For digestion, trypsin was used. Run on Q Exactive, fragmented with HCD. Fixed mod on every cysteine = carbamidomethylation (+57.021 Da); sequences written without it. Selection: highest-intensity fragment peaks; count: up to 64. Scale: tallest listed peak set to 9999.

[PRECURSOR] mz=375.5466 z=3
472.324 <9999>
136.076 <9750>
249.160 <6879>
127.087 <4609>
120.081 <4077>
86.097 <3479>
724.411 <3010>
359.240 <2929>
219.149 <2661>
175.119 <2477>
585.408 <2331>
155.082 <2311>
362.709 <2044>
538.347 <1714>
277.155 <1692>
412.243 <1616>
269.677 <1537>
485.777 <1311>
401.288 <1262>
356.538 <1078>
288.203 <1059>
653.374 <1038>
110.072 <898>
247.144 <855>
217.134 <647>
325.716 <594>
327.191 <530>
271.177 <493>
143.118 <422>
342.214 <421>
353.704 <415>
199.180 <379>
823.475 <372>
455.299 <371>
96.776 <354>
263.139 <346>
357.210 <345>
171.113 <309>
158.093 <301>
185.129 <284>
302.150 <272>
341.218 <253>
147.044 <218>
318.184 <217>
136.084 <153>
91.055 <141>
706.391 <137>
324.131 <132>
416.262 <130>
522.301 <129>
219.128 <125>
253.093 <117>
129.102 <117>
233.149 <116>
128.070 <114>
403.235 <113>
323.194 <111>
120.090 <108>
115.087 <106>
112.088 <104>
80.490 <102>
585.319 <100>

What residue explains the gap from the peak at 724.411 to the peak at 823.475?
The step is 99.064; valine (V) has residue mass 99.068 and matches it.

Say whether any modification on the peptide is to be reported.
No, nothing to report.

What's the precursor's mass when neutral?
Multiplying (m/z − 1.00728) by 3 gives a neutral mass of 1123.618 Da.

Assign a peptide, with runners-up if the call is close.
GPFVADHLLR
Certainty: 99%

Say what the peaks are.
[(86.097, "imm L/I"), (110.072, "imm H"), (112.088, "imm R-17"), (120.081, "imm F"), (127.087, "a2"), (143.118, "VA-28 internal"), (155.082, "b2"), (158.093, "y1-17"), (171.113, "VA internal"), (175.119, "y1"), (219.149, "FV-28 internal"), (247.144, "FV internal"), (253.093, "DH internal"), (269.677, "y4^2+"), (271.177, "y2-17"), (288.203, "y2"), (302.150, "b3"), (318.184, "y5-18^2+"), (324.131, "ADH internal"), (327.191, "y5^2+"), (353.704, "y6-18^2+"), (356.538, "y9^3+"), (362.709, "y6^2+"), (401.288, "y3"), (403.235, "y7-18^2+"), (412.243, "y7^2+"), (485.777, "y8^2+"), (538.347, "y4"), (653.374, "y5"), (724.411, "y6"), (823.475, "y7")]